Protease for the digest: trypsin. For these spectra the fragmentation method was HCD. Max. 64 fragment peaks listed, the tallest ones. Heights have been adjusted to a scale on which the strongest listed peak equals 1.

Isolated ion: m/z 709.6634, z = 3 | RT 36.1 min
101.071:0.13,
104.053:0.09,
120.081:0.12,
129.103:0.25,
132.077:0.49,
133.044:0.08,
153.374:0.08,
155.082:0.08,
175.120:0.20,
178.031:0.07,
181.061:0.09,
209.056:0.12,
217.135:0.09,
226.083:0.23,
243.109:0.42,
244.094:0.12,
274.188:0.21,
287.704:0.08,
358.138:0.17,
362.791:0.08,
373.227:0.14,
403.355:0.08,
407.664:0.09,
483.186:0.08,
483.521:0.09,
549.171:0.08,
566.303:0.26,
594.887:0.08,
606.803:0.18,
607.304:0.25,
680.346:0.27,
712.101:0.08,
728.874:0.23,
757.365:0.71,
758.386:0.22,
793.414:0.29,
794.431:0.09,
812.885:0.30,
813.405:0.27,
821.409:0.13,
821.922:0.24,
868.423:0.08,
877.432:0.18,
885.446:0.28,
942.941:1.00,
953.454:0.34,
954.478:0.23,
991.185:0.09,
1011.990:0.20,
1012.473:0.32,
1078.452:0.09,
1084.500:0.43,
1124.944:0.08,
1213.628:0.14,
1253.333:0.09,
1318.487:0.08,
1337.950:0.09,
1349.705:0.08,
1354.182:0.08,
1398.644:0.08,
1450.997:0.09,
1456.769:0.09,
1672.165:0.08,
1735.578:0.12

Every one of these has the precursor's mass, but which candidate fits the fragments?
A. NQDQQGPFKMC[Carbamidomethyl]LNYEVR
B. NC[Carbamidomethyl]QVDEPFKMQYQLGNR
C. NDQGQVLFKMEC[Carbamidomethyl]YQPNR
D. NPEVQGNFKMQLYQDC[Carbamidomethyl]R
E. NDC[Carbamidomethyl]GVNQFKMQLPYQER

NQDQQGPFKMC[Carbamidomethyl]LNYEVR, option A.

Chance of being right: 99%
Annotated peaks: [(101.07, "Imm-Q"), (104.05, "Imm-M"), (120.08, "Imm-F"), (133.04, "Imm-C(cam)"), (155.08, "internal-GP"), (175.12, "y1"), (226.08, "b2-NH3"), (243.11, "b2"), (244.09, "internal-QD"), (274.19, "y2"), (358.14, "b3"), (373.23, "internal-PFK"), (566.30, "y4"), (606.80, "y9++"), (607.30, "y9++ isotope"), (680.35, "y5"), (757.37, "y12++"), (793.41, "y6"), (812.89, "y13-NH3++"), (821.41, "y13++"), (942.94, "y15++"), (953.45, "y7"), (1084.50, "y8")]